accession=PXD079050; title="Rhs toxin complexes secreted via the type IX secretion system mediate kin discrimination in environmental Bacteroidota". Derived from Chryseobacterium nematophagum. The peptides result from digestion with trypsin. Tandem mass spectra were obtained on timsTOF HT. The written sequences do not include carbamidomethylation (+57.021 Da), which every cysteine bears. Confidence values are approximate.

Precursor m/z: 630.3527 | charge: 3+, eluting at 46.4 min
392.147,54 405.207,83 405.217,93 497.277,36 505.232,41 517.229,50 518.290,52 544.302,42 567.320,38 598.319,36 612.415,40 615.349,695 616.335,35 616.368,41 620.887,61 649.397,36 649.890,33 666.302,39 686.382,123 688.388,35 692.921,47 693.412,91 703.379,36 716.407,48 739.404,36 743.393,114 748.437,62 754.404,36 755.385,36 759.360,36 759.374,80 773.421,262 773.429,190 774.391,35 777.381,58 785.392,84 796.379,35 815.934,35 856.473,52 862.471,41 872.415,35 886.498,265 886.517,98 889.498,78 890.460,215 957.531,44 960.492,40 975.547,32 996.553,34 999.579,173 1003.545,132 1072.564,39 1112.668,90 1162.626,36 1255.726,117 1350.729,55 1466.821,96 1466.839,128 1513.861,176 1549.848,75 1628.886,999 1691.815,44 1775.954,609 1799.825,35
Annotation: 405.207: y4 | 518.290: y5 +L | 615.349: y6 +P | 686.382: y7 +A | 773.421: y8 +S | 886.498: y9 +L | 999.579: y10 +I | 1112.668: y11 +L | 620.887: y12 2+ +K | 649.397: y13 2+ +G | 692.921: y14 2+ +S | 1513.861: y15 +E | 1775.954: y17 +FD | 505.232: b4 | 777.381: b7 +SGK | 890.460: b8 +L | 1003.545: b9 +I | 1628.886: b16 | 598.319: y6-NH3 | 748.437: y15-H2O 2+ | 759.360: b7-H2O | 1466.821: b14-H2O | 862.471: a8 | 975.547: a9 | 392.147: internal FDE
Suggested sequence: IFDESGKLILSAPLGSNK [secure, 99%]
Modifications: none
Formula: C85H141N21O27
Calculated mass: 1888.0306 Da
Precursor mass error: +3.0 ppm
Matched intensity: 67%
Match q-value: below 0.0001
Protein's organism: Chryseobacterium nematophagum